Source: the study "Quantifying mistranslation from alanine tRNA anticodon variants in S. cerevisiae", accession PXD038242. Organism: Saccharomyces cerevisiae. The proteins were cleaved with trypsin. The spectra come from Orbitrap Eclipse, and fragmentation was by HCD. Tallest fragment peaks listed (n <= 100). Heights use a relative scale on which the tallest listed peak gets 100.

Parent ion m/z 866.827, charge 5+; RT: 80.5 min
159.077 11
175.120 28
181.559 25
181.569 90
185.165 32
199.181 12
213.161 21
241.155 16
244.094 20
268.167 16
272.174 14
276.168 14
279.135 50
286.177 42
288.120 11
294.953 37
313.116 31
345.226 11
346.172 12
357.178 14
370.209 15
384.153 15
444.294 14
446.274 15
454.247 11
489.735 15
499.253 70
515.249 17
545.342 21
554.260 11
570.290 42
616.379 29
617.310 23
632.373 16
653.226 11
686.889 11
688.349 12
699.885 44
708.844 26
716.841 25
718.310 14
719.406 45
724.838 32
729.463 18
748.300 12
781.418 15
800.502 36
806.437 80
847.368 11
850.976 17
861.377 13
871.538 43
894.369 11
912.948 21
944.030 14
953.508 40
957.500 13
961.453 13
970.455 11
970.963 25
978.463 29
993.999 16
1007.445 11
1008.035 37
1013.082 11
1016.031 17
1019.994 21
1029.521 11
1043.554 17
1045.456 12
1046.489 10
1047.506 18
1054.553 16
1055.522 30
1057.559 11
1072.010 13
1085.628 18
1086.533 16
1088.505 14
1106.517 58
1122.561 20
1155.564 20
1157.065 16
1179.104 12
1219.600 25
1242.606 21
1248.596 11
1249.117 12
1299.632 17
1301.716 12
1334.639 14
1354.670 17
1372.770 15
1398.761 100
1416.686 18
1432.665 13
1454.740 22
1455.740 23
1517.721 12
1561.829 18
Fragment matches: y1 +R = 175.120; y2 +K[Acetyl] = 345.226; y3 +V = 444.294; y4 +T = 545.342; y5 +S = 632.373; y6 +S = 719.406; y7 +S = 806.437; y8 +F = 953.508; y9 +T = 1054.553; y12 +GDQ = 1354.670; y13 +Y = 1517.721; y15 2+ +K[Acetyl]H = 912.948; y16 2+ +D = 970.455; y17 2+ +V = 1019.994; y18 2+ +A = 1055.522; y20 2+ +SL = 1155.564; y22 2+ +GE = 1248.596; b2 +IV = 213.161; b6 = 718.310; b8 +FL = 978.463; b9 +Q = 1106.517; b10 +I = 1219.600; b11 +D = 1334.639; y16-H2O 2+ = 961.453; b7-H2O = 847.368; b9-H2O = 1088.505; a2 = 185.165; int AIT-H2O = 268.167; int AIT = 286.177; int TGE = 288.120; int QID = 357.178; y16 2+ isotope = 970.963
Proposed sequence: IVTEDC[Carbamidomethyl]FLQIDQSAITGESLAVDK[Acetyl]HYGDQTFSSSTVK[Acetyl]R [0.90]
Modifications: carbamidomethylation on C6, acetylation on K24 and acetylation on K37
Elemental formula: C187H293N49O67S
Calculated mass: 4329.0747 Da
Backbone bonds with an ion: 23 of 37
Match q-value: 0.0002
Taxon: Saccharomyces cerevisiae
Measured neutral mass: 4329.099 Da
Order not shown by the fragments: I1-V2, T3-C6, F7-L8, Q12-T16, G17-E18, S19-L20, K24-H25, G27-Q29